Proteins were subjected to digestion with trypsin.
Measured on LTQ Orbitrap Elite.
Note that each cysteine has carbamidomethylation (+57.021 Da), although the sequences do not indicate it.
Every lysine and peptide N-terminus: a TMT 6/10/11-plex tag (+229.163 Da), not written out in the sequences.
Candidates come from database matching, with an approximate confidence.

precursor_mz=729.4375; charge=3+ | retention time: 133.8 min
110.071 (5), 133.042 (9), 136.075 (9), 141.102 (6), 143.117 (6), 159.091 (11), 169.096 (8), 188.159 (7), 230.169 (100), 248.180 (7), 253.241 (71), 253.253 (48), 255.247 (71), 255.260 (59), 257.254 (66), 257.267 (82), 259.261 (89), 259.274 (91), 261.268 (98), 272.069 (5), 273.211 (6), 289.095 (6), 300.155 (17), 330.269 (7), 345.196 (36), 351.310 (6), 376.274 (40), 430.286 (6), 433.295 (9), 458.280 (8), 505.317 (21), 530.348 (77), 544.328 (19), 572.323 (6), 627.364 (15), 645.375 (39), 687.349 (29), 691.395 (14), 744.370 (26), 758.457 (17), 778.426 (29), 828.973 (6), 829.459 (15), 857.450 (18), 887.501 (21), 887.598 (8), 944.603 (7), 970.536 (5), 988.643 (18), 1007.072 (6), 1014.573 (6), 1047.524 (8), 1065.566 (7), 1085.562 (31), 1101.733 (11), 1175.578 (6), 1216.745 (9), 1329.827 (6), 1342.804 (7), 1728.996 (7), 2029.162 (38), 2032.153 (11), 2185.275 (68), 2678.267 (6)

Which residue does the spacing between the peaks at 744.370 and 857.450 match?
The peaks are 113.080 apart, matching leucine or isoleucine (L/I) with residue mass 113.084.

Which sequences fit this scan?
1) DINDGILDLTKPGK	0.99

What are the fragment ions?
376.27  y1 +K
433.30  y2 +G
530.35  y3 +P
887.60  y4 +K
988.64  y5 +T
1101.73  y6 +L
1216.75  y7 +D
1329.83  y8 +L
1729.00  y12
345.20  b1 +D
458.28  b2 +I
572.32  b3 +N
687.35  b4 +D
744.37  b5 +G
857.45  b6 +I
970.54  b7 +L
1085.56  b8 +D
828.97  b11(2+) +LTK
430.29  a2
544.33  a3
829.46  a6
230.17  whole tag
Likely interfering peptide: GASVTLECQYSANPAATSVSWEK [z=4] - y2 505.32, b5 645.38, y3 691.40, b6 758.46, y4 778.43, b7 887.50, b8 1047.52, y7 1065.57